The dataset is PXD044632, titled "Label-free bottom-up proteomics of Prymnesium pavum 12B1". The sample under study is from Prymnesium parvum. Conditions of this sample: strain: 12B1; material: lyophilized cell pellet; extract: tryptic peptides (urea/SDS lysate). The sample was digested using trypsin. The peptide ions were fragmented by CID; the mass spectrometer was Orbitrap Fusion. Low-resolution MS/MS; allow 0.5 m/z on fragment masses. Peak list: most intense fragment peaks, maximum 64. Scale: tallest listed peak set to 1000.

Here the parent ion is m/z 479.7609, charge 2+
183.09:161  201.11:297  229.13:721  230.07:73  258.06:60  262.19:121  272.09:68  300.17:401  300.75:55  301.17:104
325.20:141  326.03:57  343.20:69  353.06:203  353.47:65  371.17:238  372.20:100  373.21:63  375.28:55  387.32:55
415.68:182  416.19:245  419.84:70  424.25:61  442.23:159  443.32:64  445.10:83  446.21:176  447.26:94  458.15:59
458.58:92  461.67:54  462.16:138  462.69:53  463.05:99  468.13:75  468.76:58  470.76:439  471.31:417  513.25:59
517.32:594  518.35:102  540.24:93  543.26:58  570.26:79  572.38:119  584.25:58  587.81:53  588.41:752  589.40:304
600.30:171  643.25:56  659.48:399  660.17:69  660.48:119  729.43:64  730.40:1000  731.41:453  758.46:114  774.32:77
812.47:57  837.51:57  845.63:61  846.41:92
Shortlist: {"LDAAAAALDK": "very strong"}
Modifications: none
Formula: C41H71N11O15
Calculated mass: 957.5131 Da
Precursor error: -6.1 ppm
Share of listed intensity explained: 62%
From protein: NADP-dependent oxidoreductase domain-containing protein (AB1Y20_017260, A0AB34JLK4)
Species: Prymnesium parvum
Measured neutral mass: 957.507 Da
Residues whose order the peaks leave open: L1-D2
Identified fragments: 262.19 y2, 375.28 y3, 446.21 y4, 517.32 y5, 588.41 y6, 659.48 y7, 730.40 y8, 229.13 b2, 300.17 b3, 371.17 b4, 442.23 b5, 513.25 b6, 584.25 b7, 812.47 b9, 570.26 y6-H2O, 424.25 b5-H2O, 201.11 a2, 272.09 a3, 343.20 a4, 470.76 prec-H2O^2, 443.32 b5+i, 518.35 y5+i, 589.40 y6+i, 731.41 y8+i